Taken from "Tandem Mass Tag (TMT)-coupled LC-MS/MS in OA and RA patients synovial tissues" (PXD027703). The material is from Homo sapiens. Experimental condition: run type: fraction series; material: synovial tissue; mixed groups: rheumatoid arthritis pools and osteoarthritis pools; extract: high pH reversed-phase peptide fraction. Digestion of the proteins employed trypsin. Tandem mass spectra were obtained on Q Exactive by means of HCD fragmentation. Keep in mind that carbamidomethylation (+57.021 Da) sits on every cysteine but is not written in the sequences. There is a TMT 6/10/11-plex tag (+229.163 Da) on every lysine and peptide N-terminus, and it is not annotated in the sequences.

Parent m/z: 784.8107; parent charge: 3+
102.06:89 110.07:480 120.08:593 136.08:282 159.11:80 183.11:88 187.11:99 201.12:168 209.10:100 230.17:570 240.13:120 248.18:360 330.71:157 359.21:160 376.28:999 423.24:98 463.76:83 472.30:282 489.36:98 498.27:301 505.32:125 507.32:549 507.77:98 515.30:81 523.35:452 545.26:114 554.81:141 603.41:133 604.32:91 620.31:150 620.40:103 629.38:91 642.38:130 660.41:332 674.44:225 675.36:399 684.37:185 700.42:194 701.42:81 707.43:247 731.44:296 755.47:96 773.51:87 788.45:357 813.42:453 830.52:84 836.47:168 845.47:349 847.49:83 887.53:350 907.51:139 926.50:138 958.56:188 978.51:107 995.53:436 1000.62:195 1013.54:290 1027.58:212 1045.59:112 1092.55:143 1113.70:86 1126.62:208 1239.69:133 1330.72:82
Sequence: EIPDEISILLLGVAHFK
How sure: 90%
Also possible: none found
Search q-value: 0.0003 | Protein's organism: Homo sapiens | Measured neutral mass: 2351.410 Da | Order not shown by the fragments: P3-D4
Identified fragments: 102.06 -> imm(E), 110.07 -> imm(H), 120.08 -> imm(F), 183.11 -> internal IS-H2O, 201.12 -> internal IS, 209.10 -> internal AH, 230.17 -> whole tag, 330.71 -> y3++, 359.21 -> b1+, 376.28 -> y1+, 472.30 -> b2+, 523.35 -> y2+, 660.41 -> y3+, 684.37 -> b4+, 731.44 -> y4+, 813.42 -> b5+, 830.52 -> y5+, 887.53 -> y6+, 926.50 -> b6+, 995.53 -> b7-H2O+, 1000.62 -> y7+, 1013.54 -> b7+, 1113.70 -> y8+, 1126.62 -> b8+